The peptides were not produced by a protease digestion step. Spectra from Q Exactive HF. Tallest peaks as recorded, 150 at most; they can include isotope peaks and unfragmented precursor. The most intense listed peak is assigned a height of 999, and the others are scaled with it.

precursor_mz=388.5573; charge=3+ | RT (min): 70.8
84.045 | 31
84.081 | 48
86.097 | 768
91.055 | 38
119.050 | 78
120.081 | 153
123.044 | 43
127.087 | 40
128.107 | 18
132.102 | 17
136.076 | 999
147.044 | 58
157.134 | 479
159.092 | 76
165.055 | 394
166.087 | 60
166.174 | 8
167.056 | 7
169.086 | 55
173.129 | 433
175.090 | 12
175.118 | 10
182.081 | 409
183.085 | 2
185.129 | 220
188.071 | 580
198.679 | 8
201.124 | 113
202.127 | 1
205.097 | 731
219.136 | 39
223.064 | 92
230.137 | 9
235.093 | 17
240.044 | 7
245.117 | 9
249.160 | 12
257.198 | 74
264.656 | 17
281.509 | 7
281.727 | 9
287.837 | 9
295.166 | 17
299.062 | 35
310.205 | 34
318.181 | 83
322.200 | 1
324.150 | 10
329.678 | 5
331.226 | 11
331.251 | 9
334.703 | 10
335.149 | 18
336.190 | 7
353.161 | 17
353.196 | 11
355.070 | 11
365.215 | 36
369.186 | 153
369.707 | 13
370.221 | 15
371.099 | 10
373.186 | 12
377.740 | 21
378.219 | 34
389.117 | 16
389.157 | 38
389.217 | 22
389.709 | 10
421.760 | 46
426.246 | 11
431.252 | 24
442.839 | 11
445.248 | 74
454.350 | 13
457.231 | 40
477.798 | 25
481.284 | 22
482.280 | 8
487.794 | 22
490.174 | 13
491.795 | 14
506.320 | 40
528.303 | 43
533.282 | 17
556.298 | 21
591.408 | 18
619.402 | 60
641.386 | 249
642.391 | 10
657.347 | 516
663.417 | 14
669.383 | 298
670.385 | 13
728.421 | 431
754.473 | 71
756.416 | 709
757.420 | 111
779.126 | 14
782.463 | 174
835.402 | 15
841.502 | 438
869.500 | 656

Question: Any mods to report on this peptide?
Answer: No reportable modification.

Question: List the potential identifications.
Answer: SLYHRVLLY (99%)

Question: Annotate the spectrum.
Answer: 136.076 is Imm-Y | 86.097 is Imm-L/I | 756.416 is b6 | 869.500 is b7 | 657.347 is b5 | 841.502 is a7 | 173.129 is a2 | 728.421 is a6 | 182.081 is y1 | 201.124 is b2 | 757.420 is b6 13C | 506.320 is int HRVL | 457.231 is int YHR | 556.298 is int YHRV | 295.166 is y2 | 491.795 is b8++ | 663.417 is y5 | 369.707 is b6-H2O++ | 426.246 is b7-H2O++ | 482.280 is y7++ | 336.190 is a3 | 183.085 is y1 13C | 202.127 is b2 13C

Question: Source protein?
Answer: Brefeldin A-inhibited guanine nucleotide-exchange protein 3 (ARFGEF3, Q5TH69), residues 345 to 353.

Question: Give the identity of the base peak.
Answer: m/z 136.076 represents Imm-Y, namely the immonium ion of tyrosine.